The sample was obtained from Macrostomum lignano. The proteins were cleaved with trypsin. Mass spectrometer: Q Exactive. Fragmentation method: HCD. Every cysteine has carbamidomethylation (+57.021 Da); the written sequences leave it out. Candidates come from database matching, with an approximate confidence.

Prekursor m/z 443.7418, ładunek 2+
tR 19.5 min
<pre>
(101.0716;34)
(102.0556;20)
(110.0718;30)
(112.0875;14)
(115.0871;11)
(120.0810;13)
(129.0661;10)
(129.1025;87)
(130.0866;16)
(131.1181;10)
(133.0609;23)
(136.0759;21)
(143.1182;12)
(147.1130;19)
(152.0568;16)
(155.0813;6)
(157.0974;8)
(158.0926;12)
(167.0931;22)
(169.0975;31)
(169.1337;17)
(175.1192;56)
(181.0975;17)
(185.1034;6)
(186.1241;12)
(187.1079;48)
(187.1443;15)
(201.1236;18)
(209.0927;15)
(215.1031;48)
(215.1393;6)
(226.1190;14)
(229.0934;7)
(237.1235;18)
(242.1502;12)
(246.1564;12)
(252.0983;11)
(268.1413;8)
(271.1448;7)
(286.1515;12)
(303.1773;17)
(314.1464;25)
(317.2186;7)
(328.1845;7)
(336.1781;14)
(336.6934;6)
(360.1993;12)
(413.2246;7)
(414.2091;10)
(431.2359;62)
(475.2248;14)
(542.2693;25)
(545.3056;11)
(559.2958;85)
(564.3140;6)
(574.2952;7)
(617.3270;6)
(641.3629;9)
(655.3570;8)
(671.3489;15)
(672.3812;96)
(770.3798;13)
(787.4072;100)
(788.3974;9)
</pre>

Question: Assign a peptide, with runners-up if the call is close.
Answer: VDLQQQR - 0.99

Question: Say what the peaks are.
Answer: 101.07 = imm(Q), 112.09 = imm(R-NH3), 158.09 = y1-NH3+, 175.12 = y1+, 187.11 = a2+, 215.10 = b2+, 242.15 = int. LQ, 286.15 = y2-NH3+, 303.18 = y2+, 328.18 = b3+, 336.69 = y5++, 413.22 = y3-H2O+, 414.21 = y3-NH3+, 431.24 = y3+, 542.27 = y4-NH3+, 559.30 = y4+, 655.36 = y5-NH3+, 672.38 = y5+, 770.38 = y6-NH3+, 787.41 = y6+

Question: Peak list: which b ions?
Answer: b2 and b3.

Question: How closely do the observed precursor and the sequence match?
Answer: That is an error of +2.5 ppm, since the calculated m/z is 443.7407.

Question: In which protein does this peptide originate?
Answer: Rho-GAP domain-containing protein (BOX15_Mlig033158g1, A0A267DYV5), residues 180 to 186; number of other genes with the same peptide: 10.